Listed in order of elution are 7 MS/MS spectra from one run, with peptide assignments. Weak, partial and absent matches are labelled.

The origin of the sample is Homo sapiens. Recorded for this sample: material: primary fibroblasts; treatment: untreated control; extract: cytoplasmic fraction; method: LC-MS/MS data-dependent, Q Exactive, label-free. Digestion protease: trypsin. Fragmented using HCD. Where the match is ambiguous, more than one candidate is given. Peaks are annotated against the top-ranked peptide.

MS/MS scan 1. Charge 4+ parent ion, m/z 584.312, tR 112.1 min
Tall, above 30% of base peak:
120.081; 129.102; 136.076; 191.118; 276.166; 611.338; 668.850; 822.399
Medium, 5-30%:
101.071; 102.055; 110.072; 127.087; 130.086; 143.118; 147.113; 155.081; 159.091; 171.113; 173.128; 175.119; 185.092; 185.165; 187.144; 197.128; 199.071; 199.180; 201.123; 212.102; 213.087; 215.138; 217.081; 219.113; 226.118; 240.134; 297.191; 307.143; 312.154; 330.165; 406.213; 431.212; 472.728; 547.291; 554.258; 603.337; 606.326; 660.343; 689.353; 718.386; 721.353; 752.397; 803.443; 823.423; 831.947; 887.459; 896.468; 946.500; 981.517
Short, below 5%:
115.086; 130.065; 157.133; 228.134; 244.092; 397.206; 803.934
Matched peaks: y1+ +R 175.119, y2+ +T 276.166, y6+ 752.397, y9++ +ANR 547.291, y10++ +K 611.338, y11++ +N[Deamidated] 668.850, y12++ +V 718.386, y14++ +GL 803.443, y15++ +G 831.947, y16++ +E 896.468, y18++ +GL 981.517, b2+ +AF 219.113, y11-NH3++ 660.343, y16-H2O++ 887.459, a2+ 191.118, int. GP-CO 127.087, int. GL-CO 143.118, int. GP 155.081, int. GL 171.113, int. TV-CO 173.128, int. TV 201.123, int. GPG 212.102, int. GGL 228.134, int. EGG 244.092, int. TVE-H2O 312.154, int. TVE 330.165, int. PGLE 397.206, int. TVET 431.212, immonium E 102.055, immonium F 120.081
Peptide call: AFGPGLEGGLVN[Deamidated]KANRFTVETR (98%)
Share of listed intensity explained: 59%
Protein's organism: Homo sapiens

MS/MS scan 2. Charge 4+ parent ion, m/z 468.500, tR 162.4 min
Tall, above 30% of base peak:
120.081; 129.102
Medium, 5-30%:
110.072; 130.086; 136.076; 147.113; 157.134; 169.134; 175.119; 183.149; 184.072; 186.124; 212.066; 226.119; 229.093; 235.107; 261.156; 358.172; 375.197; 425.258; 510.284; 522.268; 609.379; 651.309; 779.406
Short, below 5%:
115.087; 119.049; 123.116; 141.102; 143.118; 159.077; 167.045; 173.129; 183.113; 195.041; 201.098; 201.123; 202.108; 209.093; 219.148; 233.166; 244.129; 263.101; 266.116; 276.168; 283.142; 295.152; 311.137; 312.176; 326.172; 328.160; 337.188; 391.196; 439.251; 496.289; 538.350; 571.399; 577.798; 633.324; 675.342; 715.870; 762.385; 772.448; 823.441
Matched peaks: y1+ +K 147.113, y2+ +N 261.156, y3+ +N 375.197, y4+ +F 522.268, y5+ +E 651.309, y6+ +K 779.406, y9++ +DFL 577.798, y12+++ +VFK 510.284, y1-H2O+ 129.102, y1-NH3+ 130.086, y2-NH3+ 244.129, y3-NH3+ 358.172, y6-NH3+ 762.385, y10-NH3++ 633.324, a2+ 201.123, int. FKD 391.196, immonium F 120.081
Peptide call: IN[Deamidated]NVFKDFLKEFNNK (60%); alternatively INN[Deamidated]VFKDFLKEFNNK (35%); alternatively INNVFKDFLKEFNNK with an M+1 precursor (5%)
Protein's organism: Homo sapiens

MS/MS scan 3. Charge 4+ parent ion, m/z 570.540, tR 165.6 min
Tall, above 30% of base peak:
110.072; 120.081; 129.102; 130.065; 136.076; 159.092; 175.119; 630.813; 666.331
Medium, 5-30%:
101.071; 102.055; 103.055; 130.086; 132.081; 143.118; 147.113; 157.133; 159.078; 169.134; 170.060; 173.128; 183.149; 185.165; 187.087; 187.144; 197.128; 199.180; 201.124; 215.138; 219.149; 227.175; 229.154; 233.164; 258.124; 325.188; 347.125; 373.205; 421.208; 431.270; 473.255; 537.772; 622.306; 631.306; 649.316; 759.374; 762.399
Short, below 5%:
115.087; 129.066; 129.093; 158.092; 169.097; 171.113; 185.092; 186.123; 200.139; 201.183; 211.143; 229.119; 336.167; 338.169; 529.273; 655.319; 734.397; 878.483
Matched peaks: y1+ +R 175.119, y4+ +KAG 431.270, y8++ 473.255, y9++ +E 537.772, y10++ +W 630.813, y11++ +A 666.331, y12++ +W 759.374, b3+ +KYE 421.208, b5+ +DL 649.316, b6+ +L 762.399, y1-NH3+ 158.092, y5-NH3+ 529.273, y10-NH3++ 622.306, b5-H2O+ 631.306, immonium E 102.055, immonium Y 136.076, immonium W 159.092
Peptide call: KYEDLLWAWEGWRDKAGR (99%)
Share of listed intensity explained: 41%
Protein's organism: Homo sapiens

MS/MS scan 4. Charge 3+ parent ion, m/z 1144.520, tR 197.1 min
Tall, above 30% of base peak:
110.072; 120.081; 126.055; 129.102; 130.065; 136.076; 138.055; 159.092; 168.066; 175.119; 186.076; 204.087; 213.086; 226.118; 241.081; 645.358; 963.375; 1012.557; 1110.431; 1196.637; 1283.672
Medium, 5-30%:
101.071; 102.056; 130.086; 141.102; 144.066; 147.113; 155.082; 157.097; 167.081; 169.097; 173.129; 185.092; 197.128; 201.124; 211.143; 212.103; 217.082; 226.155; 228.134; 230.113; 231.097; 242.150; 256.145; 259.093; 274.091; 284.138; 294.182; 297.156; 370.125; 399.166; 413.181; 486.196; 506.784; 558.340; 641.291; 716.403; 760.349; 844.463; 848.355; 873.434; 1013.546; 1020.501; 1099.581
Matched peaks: y1+ +R 175.119, y6+ 558.340, y7+ +S 645.358, y8+ +A 716.403, y9+ +Q 844.463, y11+ +PA 1012.557, y11++ 506.784, y12+ +S 1099.581, y13+ +P 1196.637, y14+ +S 1283.672, b7+ 848.355, b8+ +D 963.375, b9+ +F 1110.431, int. PAQ 297.156, int. PDW 399.166, int. PWE 413.181, int. PDWS 486.196, int. PWELD 641.291, immonium Q 101.071, immonium E 102.056, immonium F 120.081, immonium W 159.092
Peptide call: C[Carbamidomethyl]RTQC[Carbamidomethyl]AADFPWELDPDWSPSPAQASGAAALR (90%)
Share of listed intensity explained: 42%
Protein's organism: Homo sapiens

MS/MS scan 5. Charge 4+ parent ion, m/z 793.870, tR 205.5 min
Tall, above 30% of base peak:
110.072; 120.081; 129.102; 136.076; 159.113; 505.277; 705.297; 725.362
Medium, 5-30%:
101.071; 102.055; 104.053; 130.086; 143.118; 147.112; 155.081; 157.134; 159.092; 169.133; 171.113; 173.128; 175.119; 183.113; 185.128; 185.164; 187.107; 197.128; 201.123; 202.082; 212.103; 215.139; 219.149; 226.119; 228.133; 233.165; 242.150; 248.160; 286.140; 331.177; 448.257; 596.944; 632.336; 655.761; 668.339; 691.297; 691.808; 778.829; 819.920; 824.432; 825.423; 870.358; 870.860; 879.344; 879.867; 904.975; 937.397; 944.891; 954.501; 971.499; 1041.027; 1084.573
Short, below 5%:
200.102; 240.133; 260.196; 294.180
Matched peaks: y1+ +K 147.112, y2+ +F 294.180, y4+ +PG 448.257, y5+ +G 505.277, y6+ +Y 668.339, y7+ +G 725.362, y8+ +V 824.432, y9+ +F 971.499, y10+ +L 1084.573, b8+ 937.397, b12++ 655.761, b13++ +V 705.297, b14++ +F 778.829, b17++ +SNM 944.891, y1-H2O+ 129.102, y1-NH3+ 130.086, b16-H2O++ 870.358, b16-NH3++ 870.860, int. GP 155.081, int. AL-CO 157.134, int. AL 185.128, int. QA 200.102, int. SN 202.082, int. GPG 212.103, immonium Q 101.071, immonium M 104.053, immonium H 110.072, immonium F 120.081, immonium Y 136.076
Peptide call: KYC[Carbamidomethyl]GSGFHGSDNVFSNMQALFVGYGPGFK with an M+1 precursor (90%)
Share of listed intensity explained: 61%
Protein's organism: Homo sapiens

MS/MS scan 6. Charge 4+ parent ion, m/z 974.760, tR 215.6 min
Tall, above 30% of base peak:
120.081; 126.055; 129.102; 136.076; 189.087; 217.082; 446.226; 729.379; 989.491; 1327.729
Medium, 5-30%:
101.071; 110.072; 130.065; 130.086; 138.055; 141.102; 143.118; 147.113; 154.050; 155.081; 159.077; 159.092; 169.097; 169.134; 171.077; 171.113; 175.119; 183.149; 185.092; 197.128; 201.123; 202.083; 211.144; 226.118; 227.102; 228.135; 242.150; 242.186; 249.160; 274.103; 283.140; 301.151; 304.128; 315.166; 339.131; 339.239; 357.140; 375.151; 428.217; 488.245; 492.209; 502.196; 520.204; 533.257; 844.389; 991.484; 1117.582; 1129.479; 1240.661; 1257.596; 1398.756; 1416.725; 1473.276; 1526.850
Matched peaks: y1+ +K 147.113, y4+ +PSD 446.226, y5+ +S 533.257, y7+ +PV 729.379, y9+ +PY 989.491, y10+ +K 1117.582, y12+ +PL 1327.729, y13+ +A 1398.756, y14+ +K 1526.850, y25++ 1416.725, y26++ +I 1473.276, b2+ +SE 217.082, b3+ +G 274.103, b4+ +T 375.151, y1-H2O+ 129.102, y1-NH3+ 130.086, y4-H2O+ 428.217, b4-H2O+ 357.140, b5-H2O+ 520.204, a2+ 189.087, int. AP-CO 141.102, int. GT 159.077, int. AP 169.097, int. PV-CO 169.134, int. PL-CO 183.149, int. SP 185.092, int. PV 197.128, int. NS 202.083, int. PL 211.144, int. LN 228.135, int. IK 242.186, int. NSV-H2O 283.140, int. NSV 301.151, int. LNS 315.166, int. PLK 339.239, immonium H 110.072, immonium F 120.081, immonium Y 136.076
Peptide call: SEGTYLNSVIESHTEFIFTTIKAPLKPYPVSPSDK (90%)
Share of listed intensity explained: 74%
Protein's organism: Homo sapiens

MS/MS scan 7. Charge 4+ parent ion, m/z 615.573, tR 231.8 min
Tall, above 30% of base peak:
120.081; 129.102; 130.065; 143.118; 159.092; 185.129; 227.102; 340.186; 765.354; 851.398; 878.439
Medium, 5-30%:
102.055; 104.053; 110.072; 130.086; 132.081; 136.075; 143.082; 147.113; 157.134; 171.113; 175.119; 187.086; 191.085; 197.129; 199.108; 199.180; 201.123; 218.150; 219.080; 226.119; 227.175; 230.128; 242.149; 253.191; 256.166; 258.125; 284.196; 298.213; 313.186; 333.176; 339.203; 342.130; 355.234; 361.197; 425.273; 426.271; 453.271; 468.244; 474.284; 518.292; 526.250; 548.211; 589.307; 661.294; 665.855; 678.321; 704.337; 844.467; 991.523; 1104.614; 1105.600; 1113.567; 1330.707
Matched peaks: y1+ +K 147.113, y2+ +A 218.150, y3+ +D 333.176, y5+ +GK 518.292, y6+ +C[Carbamidomethyl] 678.321, y7+ +S 765.354, y8+ +L 878.439, y9+ +L 991.523, y10+ +L 1104.614, y12+ +PE 1330.707, y12++ 665.855, b2+ +GI 171.113, b3+ +L 284.196, b4+ +A 355.234, y1-H2O+ 129.102, y1-NH3+ 130.086, y2-NH3+ 201.123, y6-NH3+ 661.294, a2+ 143.118, int. AIA 256.166, int. ILA 298.213, int. PEL 340.186, int. DPE 342.130, int. PELL 453.271, immonium E 102.055, immonium M 104.053, immonium W 159.092
Peptide call: GILAIAWSMADPELLLSC[Carbamidomethyl]GKDAK (99%)
Share of listed intensity explained: 50%
Protein's organism: Homo sapiens